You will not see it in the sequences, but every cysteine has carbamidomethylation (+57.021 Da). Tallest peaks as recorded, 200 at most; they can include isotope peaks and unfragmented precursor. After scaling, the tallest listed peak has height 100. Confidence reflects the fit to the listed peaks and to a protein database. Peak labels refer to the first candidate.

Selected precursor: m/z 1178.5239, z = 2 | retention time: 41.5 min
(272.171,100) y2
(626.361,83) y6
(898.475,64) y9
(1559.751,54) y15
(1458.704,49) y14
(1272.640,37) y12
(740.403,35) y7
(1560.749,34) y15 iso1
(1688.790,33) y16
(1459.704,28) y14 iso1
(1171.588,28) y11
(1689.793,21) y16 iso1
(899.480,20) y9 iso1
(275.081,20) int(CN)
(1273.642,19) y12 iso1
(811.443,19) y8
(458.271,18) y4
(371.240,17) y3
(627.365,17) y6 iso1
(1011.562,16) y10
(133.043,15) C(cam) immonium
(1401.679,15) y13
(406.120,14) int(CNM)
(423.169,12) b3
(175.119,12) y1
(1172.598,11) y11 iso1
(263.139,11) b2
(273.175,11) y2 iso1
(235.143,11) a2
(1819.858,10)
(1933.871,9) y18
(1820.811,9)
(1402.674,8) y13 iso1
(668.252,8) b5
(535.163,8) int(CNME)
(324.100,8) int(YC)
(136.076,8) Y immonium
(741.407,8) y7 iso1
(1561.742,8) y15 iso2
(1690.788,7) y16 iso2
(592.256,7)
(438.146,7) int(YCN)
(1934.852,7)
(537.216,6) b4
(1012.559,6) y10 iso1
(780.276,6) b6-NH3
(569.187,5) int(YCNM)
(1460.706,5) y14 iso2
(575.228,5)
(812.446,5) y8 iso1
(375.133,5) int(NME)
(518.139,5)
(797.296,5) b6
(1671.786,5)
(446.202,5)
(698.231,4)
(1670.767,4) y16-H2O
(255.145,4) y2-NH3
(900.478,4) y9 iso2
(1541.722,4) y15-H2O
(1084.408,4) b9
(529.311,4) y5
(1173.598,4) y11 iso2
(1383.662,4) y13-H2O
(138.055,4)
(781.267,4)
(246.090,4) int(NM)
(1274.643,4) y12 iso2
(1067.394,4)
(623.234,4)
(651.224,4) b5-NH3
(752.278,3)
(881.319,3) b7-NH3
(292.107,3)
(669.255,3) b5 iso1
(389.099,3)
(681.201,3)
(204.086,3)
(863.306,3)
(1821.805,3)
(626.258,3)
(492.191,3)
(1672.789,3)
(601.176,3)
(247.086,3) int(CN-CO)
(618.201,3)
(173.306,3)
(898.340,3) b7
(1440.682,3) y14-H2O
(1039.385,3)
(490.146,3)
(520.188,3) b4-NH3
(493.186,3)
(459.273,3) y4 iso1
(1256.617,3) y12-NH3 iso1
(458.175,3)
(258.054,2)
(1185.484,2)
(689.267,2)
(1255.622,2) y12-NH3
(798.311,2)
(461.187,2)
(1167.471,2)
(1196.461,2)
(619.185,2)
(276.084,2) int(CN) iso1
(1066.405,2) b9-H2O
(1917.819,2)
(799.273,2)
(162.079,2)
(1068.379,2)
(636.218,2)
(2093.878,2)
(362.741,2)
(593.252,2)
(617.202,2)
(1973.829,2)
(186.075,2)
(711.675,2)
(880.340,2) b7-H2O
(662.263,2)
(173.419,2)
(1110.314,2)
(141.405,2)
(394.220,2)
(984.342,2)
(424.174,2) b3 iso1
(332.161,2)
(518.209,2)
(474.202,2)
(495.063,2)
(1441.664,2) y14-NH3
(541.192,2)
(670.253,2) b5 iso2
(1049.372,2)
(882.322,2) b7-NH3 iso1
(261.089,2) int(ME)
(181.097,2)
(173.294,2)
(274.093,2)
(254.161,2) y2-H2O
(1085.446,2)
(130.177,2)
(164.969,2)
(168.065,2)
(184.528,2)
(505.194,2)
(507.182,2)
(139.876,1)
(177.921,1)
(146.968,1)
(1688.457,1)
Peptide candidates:
- VYCNMETGETCISANPASVPR | very strong
Modifications: only the fixed ones; Chemical formula: C96H154N28O35S3; Calculated mass: 2355.0294 Da; Precursor mass error: +1.7 ppm; Matched intensity: 83%; Bonds covered: 19 of 20; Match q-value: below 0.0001; Neutral mass: 2355.033 Da

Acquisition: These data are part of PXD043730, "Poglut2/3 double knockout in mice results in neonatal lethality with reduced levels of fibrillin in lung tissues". Sample organism: Mus musculus. The sample was digested using trypsin. Fragment spectra were generated by HCD and measured on Q Exactive.